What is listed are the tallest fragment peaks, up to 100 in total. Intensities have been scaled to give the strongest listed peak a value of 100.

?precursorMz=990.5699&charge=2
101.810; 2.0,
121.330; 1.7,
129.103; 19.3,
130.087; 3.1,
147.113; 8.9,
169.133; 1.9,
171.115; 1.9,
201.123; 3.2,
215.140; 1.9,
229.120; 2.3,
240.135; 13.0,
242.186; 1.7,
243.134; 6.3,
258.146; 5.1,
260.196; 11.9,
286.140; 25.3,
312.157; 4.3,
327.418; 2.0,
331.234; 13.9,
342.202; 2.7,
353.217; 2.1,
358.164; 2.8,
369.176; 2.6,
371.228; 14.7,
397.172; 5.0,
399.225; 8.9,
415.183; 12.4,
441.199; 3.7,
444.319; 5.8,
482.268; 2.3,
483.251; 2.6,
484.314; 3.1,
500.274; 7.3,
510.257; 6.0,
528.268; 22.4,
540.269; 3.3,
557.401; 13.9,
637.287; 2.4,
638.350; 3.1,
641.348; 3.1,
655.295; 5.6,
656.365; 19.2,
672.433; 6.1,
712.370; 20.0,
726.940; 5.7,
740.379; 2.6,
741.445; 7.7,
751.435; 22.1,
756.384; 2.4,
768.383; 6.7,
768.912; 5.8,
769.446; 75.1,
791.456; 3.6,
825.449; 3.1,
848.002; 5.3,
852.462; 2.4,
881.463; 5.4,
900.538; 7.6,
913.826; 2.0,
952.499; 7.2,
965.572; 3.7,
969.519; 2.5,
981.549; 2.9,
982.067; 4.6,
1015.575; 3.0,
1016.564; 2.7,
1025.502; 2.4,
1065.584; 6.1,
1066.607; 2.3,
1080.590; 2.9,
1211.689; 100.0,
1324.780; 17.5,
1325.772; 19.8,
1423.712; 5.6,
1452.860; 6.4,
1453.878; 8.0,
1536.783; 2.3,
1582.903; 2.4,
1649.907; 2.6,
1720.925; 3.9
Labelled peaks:
147.113 → y1
260.196 → y2
331.234 → y3
444.319 → y4
557.401 → y5
672.433 → y6
900.538 → y8
1015.575 → y9
1211.689 → y11
1324.780 → y12
1452.860 → y13
726.940 → y13++
791.456 → y14++
848.002 → y15++
171.115 → b2
286.140 → b3
399.225 → b4
528.268 → b5
656.365 → b6
769.446 → b7
965.572 → b9
1080.590 → b10
1423.712 → b13
712.370 → b13++
768.912 → b14++
1649.907 → b15
825.449 → b15++
1720.925 → b16
129.103 → y1-H2O
130.087 → y1-NH3
242.186 → y2-H2O
510.257 → b5-H2O
638.350 → b6-H2O
751.435 → b7-H2O
852.462 → b16-NH3++
258.146 → a3
371.228 → a4
500.274 → a5
981.549 → prec-H2O++
982.067 → prec-NH3++
201.123 → internal DL-CO
215.140 → internal LE-CO
229.120 → internal DL
243.134 → internal LE
312.157 → internal PVD
342.202 → internal DLL
358.164 → internal DLE
415.183 → internal GDLE
441.199 → internal PVDE
484.314 → internal LEKL
540.269 → internal PVDEV
655.295 → internal PVDEVD
1325.772 → y12 isotope
Interpretation: LGDLEKLPVDEVDLLALK
P(correct): 0.99
Molecular formula: C90H154N20O29
Error: +3.1 ppm
Bonds covered: 14 of 17
Precursor neutral mass: 1979.125 Da

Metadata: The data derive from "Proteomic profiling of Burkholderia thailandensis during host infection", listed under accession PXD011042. Species listed for the study: Homo sapiens and Burkholderia thailandensis. Sample details: extract: total lysate (input); fraction: gel band 9. Protease used: trypsin. Instrument | Q Exactive.